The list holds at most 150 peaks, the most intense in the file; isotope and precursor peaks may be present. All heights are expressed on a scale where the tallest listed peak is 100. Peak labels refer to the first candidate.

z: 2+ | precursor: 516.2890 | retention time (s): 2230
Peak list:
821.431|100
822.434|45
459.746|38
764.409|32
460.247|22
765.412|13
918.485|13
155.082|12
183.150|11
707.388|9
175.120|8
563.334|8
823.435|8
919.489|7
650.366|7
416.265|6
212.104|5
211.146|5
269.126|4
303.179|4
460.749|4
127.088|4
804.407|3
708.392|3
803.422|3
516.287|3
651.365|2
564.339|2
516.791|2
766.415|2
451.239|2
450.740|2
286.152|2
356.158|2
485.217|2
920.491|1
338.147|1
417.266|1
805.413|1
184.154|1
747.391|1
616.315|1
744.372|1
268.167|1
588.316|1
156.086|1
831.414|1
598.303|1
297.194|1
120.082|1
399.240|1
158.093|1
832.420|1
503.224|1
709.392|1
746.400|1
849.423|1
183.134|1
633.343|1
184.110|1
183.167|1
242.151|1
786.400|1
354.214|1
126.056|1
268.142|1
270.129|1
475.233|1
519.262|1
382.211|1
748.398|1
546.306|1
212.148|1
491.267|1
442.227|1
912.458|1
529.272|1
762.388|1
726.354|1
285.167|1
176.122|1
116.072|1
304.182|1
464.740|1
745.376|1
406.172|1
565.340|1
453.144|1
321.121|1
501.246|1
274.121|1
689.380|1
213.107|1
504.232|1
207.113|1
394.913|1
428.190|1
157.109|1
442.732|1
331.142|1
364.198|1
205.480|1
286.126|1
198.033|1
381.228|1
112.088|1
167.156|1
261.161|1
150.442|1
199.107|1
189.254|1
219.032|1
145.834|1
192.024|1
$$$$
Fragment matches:
y1 175.12
y2 303.18
y3 416.27
y4 563.33
y5 650.37
y6 707.39
y7 764.41
y8 821.43
y9 918.49
y9 2+ 459.75
b2 211.15
b3 268.17
b5 382.21
b7 616.32
y1-H2O 157.11
y1-NH3 158.09
y2-H2O 285.17
y2-NH3 286.15
y3-NH3 399.24
y4-NH3 546.31
y5-NH3 633.34
y6-H2O 689.38
y7-H2O 746.40
y8-H2O 803.42
y8-NH3 804.41
y9-H2O 2+ 450.74
b5-H2O 364.20
b7-H2O 598.30
a2 183.15
a5 354.21
a7 588.32
precursor 2+ 516.29
internal-PG-CO 127.09
internal-PG 155.08
internal-PGG 212.10
internal-LQ 242.15
internal-FL 261.16
internal-PGGG 269.13
internal-PGGGS 356.16
immonium R-NH3 112.09
immonium F 120.08
internal-PG 13C 156.09
y1 13C 176.12
a2 13C 184.15
b2 13C 212.15
internal-PGG 13C 213.11
internal-PGGG 13C 270.13
y2 13C 304.18
y3 13C 417.27
y9-H2O 2+ 13C 451.24
y9 2+ 13C 460.25
y9 2+ 13C2 460.75
precursor 2+ 13C 516.79
y4 13C 564.34
y4 13C2 565.34
y5 13C 651.37
y6 13C 708.39
y6 13C2 709.39
y7 13C 765.41
y7 13C2 766.42
y8-NH3 13C 805.41
y8 13C 822.43
y8 13C2 823.44
y9 13C 919.49
y9 13C2 920.49
Potential peptides:
1. LPGGGSFLQR (99%)
Molecular formula: C46H74N14O13 | Theoretical neutral mass: 1030.5560 Da | Bonds covered: 9 of 9 | Source protein: Oxidoreductase-like domain-containing protein 1 (OXLD1, Q5BKU9) | Position in protein: 34-43 | Species: Homo sapiens | Precursor neutral mass: 1030.563 Da

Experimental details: Sample species: Homo sapiens. Digestion: trypsin. Dissociation method: HCD.